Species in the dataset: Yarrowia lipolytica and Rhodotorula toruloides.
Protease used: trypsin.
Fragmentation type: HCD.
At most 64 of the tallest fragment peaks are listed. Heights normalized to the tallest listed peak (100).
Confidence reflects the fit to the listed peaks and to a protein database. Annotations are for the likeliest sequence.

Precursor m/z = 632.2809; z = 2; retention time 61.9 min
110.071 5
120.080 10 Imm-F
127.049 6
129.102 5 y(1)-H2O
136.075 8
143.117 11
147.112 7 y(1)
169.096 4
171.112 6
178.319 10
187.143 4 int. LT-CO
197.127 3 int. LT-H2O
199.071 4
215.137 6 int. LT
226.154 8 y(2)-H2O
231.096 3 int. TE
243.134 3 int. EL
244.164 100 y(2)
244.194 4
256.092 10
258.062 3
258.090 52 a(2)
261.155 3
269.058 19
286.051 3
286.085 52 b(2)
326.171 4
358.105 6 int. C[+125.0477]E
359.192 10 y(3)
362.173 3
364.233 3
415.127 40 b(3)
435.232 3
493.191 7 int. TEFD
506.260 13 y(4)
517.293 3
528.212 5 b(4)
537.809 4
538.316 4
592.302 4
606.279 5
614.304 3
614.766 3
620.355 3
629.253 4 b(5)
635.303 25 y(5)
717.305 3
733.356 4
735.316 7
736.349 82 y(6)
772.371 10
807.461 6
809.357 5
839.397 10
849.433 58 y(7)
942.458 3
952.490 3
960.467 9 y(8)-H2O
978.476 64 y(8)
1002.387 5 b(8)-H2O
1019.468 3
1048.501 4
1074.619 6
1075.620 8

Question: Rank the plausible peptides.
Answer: GC[+125.0477]ELTEFDPK, secure

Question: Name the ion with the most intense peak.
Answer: For m/z 244.164, the assignment is y(2): the last 2 residues (PK), charge 1+.